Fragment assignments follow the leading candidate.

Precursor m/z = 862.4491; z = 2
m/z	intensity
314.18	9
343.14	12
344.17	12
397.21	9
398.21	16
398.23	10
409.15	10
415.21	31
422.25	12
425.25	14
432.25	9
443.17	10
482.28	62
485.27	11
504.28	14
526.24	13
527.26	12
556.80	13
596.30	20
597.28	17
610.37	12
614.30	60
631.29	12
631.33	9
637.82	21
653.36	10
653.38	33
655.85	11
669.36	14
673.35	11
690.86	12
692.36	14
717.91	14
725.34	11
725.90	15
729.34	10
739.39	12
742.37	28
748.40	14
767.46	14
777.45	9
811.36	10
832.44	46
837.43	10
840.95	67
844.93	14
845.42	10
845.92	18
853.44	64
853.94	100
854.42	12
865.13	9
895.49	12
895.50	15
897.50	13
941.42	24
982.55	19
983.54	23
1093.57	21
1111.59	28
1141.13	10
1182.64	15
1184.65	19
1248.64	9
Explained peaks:
y3	425.25
y4	482.28
y5	653.38
y7	895.50
y8	982.55
y12 2+	690.86
b3	344.17
b4	415.21
b6	614.30
b7	742.37
y9-NH3	1093.57
b4-H2O	397.21
b5-NH3	526.24
b6-H2O	596.30
b6-NH3	597.28
b7-NH3	725.34
b9-NH3	941.42
parent-H2O 2+	853.44
parent-NH3 2+	853.94
Match: ETLAQAQSELK[Carbamyl]GLHR (tentative, 40%)
Neutral mass: 1722.884 Da

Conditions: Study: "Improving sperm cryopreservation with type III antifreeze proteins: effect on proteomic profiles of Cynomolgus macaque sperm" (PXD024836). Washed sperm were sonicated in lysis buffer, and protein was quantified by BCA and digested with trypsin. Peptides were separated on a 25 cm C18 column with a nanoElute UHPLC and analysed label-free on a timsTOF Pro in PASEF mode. Proteolysis was carried out with trypsin. Instrument used: timsTOF Pro.